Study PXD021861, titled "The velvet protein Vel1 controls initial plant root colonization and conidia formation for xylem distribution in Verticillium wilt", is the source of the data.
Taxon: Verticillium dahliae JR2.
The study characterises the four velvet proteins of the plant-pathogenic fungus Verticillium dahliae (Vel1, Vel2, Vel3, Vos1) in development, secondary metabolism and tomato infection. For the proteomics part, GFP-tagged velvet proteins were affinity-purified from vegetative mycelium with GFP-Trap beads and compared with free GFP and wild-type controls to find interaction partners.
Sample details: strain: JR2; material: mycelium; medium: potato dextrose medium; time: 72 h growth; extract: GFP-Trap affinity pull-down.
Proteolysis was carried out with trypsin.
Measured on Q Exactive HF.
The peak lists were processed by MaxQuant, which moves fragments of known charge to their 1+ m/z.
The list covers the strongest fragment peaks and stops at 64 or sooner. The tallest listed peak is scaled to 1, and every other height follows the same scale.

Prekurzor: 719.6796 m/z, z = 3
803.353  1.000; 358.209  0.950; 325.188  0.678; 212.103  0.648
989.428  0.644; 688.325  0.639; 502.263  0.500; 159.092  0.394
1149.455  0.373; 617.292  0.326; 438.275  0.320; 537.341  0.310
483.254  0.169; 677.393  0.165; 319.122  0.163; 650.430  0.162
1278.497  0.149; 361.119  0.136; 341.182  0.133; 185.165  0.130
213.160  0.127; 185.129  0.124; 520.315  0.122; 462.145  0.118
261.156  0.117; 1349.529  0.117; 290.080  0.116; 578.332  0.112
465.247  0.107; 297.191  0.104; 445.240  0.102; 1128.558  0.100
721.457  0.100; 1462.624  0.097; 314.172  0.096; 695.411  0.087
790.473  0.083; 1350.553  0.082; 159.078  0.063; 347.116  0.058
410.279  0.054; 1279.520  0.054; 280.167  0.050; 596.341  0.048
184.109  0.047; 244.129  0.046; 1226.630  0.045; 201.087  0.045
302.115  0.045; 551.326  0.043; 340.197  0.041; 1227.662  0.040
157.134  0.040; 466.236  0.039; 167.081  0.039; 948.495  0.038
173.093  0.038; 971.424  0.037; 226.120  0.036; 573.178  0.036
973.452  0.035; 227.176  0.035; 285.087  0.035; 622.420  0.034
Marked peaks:
261.156,y2 +NK
358.209,y3 +P
445.240,y4 +S
502.263,y5 +G
617.292,y6 +D
688.325,y7 +A
803.353,y8 +D
989.428,y9 +W
1149.455,y10 +C(+57.02)
1278.497,y11 +E
1349.529,y12 +A
1462.624,y13 +L
159.078,b2 +GT
483.254,b5 +PNI
596.341,b6 +L
695.411,b7 +V
244.129,y2-NH3
340.197,y3-H2O
341.182,y3-NH3
971.424,y9-H2O
465.247,b5-H2O
466.236,b5-NH3
578.332,b6-H2O
677.393,b7-H2O
790.473,b8-H2O
157.134,internal LA-CO
173.093,internal AE-CO
184.109,internal PN-CO
185.129,internal LA
185.165,internal LV-CO
201.087,internal AE
212.103,internal PN
213.160,internal LV
227.176,internal IL
290.080,internal EC(+57.02)
302.115,internal WD
314.172,internal LAE
319.122,internal C(+57.02)W-CO
325.188,internal PNI
347.116,internal C(+57.02)W
361.119,internal AEC(+57.02)
438.275,internal PNIL
462.145,internal C(+57.02)WD
537.341,internal PNILV
159.092,W immonium
Top hit: GTPNILVLAEC(+57.02)WDADGSPNK, probability 99%
Modified residues: carbamidomethylation on C11
Chemical formula: C93H145N25O32S
Theoretical neutral mass: 2156.0208 Da
Explained intensity: 89%
Bonds covered: 15 of 19
Protein match: Glutamine synthetase (BJF96_g1685, A0A2J8CCT8)
Protein positions: 90-109
Neutral mass: 2156.017 Da